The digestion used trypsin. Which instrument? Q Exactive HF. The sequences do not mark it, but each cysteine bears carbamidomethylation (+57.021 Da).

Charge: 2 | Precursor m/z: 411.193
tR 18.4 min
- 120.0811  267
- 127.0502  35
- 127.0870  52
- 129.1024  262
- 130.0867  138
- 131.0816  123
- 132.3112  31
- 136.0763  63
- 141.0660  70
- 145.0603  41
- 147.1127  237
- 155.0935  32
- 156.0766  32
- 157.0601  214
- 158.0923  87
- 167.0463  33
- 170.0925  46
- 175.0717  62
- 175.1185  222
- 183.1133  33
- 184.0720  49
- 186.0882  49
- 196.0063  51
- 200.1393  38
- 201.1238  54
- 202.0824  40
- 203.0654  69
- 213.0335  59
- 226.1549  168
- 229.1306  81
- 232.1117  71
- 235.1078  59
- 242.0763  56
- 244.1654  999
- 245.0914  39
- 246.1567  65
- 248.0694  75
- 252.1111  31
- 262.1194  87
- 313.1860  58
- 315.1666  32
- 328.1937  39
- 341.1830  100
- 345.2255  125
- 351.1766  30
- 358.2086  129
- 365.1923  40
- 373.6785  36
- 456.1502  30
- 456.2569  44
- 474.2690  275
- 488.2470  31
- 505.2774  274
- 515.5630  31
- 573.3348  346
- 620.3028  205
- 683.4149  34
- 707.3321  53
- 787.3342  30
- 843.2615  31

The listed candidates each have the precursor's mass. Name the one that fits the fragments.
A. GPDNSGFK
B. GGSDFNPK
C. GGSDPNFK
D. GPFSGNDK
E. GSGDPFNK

Candidate B. Per candidate, the matched b and y ions number 1 for A, 7 for B, 5 for C, 1 for D and 5 for E.

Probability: 99%
Fragment assignments: 147.1127 = y1, 244.1654 = y2, 358.2086 = y3, 505.2774 = y4, 620.3028 = y5, 707.3321 = y6, 202.0824 = b3, 129.1024 = y1-H2O, 130.0867 = y1-NH3, 226.1549 = y2-H2O, 341.1830 = y3-NH3, 488.2470 = y4-NH3, 373.6785 = y7-H2O++, 184.0720 = b3-H2O, 127.0502 = int(GS-H2O), 145.0603 = int(GS), 175.0717 = int(SD-CO), 203.0654 = int(SD), 262.1194 = int(FN), 120.0811 = Imm-F